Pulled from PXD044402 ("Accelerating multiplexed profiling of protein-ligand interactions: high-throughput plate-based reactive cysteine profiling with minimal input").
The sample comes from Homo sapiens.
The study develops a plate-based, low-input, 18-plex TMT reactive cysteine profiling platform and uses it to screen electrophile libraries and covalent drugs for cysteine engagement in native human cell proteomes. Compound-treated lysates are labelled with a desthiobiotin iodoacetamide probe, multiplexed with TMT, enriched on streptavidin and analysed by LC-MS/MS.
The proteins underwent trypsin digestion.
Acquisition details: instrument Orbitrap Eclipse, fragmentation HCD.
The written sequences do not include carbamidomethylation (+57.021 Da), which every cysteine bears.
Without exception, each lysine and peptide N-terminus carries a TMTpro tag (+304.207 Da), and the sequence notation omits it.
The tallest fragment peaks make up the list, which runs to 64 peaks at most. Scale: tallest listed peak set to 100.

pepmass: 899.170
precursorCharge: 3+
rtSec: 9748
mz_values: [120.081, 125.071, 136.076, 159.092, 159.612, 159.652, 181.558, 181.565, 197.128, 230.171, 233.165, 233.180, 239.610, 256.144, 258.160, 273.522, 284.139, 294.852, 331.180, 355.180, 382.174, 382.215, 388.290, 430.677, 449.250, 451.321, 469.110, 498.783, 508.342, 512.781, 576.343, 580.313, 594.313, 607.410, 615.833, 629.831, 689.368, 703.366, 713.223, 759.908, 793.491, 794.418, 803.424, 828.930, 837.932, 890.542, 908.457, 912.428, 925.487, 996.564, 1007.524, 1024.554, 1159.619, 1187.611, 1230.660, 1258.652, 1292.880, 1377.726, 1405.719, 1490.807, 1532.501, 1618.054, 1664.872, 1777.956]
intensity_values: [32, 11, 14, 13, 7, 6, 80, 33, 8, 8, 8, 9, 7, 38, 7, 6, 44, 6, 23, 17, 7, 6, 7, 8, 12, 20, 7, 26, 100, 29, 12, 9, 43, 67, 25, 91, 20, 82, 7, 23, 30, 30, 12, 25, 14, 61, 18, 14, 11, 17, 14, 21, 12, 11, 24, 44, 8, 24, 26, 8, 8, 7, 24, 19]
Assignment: RDWYVYAFLSSLPWVGK - 99%
Mods: only the fixed ones; Chemical formula: C119[13C]14H193N25[15N]4O30; Calculated mass: 2694.4819 Da; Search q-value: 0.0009; Observed mass: 2694.488 Da; Order not shown by the fragments: R1-D2, W3-Y4, S11-L12
Annotation:
y1 451.321
y2 508.342
y3 607.410
y4 793.491
y5 890.542
b2 576.343
b4 925.487
b5 1024.554
b5²⁺ 512.781
b6 1187.611
b6²⁺ 594.313
b7 1258.652
b7²⁺ 629.831
b8 1405.719
b8²⁺ 703.366
b9²⁺ 759.908
b10²⁺ 803.424
b4-NH3 908.457
b5-NH3 1007.524
b10-H2O²⁺ 794.418
b11-H2O²⁺ 837.932
a5 996.564
a6 1159.619
a7 1230.660
a8 1377.726
int PW-CO 256.144
int PW 284.139
int YAF 382.174
immonium F 120.081
immonium Y 136.076
immonium W 159.092